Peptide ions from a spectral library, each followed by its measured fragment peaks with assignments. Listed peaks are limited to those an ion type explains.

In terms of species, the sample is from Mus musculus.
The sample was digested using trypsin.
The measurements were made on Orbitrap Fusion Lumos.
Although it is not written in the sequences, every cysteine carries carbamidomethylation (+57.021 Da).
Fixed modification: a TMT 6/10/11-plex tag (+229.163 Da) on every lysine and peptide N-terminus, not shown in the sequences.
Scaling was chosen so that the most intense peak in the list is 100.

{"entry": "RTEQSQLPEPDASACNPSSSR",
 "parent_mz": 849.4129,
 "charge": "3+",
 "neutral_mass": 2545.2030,
 "msms": [[230.171, 42, "tag ion"], [284.123, 27, "int. PDA"], [308.685, 25, "b3++"], [480.260, 82, "b6++"], [533.270, 56, "y5"], [536.804, 27, "b7++"], [807.345, 25, "y7"], [831.456, 27, "b5"], [878.375, 31, "y8"], [931.516, 43, "a6"], [959.509, 57, "b6"], [965.415, 28, "y9"], [1036.445, 100, "y10"], [1248.529, 81, "y12"], [1474.629, 32, "y14"], [1475.635, 33, "y14 isotope"]]}
ID confidence: 99%

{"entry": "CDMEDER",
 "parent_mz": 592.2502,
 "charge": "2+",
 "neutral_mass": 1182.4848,
 "msms": [[157.109, 2, "y1-H2O"], [158.093, 12, "y1-NH3"], [175.119, 54, "y1"], [217.082, 2, "int. ED-CO"], [219.081, 2, "int. DM-CO"], [227.067, 2, "int. ED-H2O"], [230.171, 28, "tag ion"], [245.077, 3, "int. ED"], [247.075, 2, "int. DM"], [286.152, 7, "y2-H2O"], [287.136, 12, "y2-NH3"], [304.162, 100, "y2"], [362.207, 5, "a1"], [390.202, 8, "b1"], [402.163, 2, "y3-NH3"], [419.189, 5, "y3"], [505.229, 36, "b2"], [608.274, 3, "a3"], [636.268, 12, "b3"], [679.272, 16, "y5"], [737.317, 6, "a4"], [765.310, 10, "b4"], [794.301, 4, "y6"], [880.337, 32, "b5"]]}
ID confidence: 99%

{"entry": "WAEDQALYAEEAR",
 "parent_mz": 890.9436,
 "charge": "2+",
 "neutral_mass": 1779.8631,
 "msms": [[136.076, 25, "immonium Y"], [158.093, 13, "y1-NH3"], [159.092, 6, "immonium W"], [173.093, 4, "int. AE-CO"], [175.119, 43, "y1"], [201.087, 10, "int. AE"], [207.113, 3, "int. YA-CO"], [229.130, 10, "y2-NH3"], [230.171, 100, "tag ion"], [235.108, 6, "int. YA"], [244.093, 9, "int. DQ"], [246.156, 41, "y2"], [313.187, 5, "int. QAL"], [315.130, 6, "int. DQA"], [316.115, 4, "int. AED"], [330.130, 7, "int. AEE"], [348.193, 5, "int. ALY"], [355.125, 6, "int. EDQ-H2O"], [364.151, 4, "int. YAE"], [373.135, 4, "int. EDQ"], [375.199, 15, "y3"], [388.255, 19, "a1"], [416.250, 28, "b1"], [444.173, 5, "int. AEDQ"], [487.287, 14, "b2"], [575.279, 8, "y5"], [588.336, 5, "a3"], [616.330, 16, "b3"], [731.357, 39, "b4"], [738.343, 9, "y6"], [831.421, 5, "a5"], [851.428, 6, "y7"], [859.415, 29, "b5"], [902.458, 5, "a6"], [922.461, 7, "y8"], [930.452, 40, "b6"], [1032.511, 5, "y9-H2O"], [1033.497, 8, "y9-NH3"], [1043.536, 19, "b7"], [1050.521, 34, "y9"], [1165.548, 8, "y10"], [1206.595, 5, "b8"], [1294.591, 4, "y11"], [1365.629, 13, "y12"]]}
ID confidence: 99%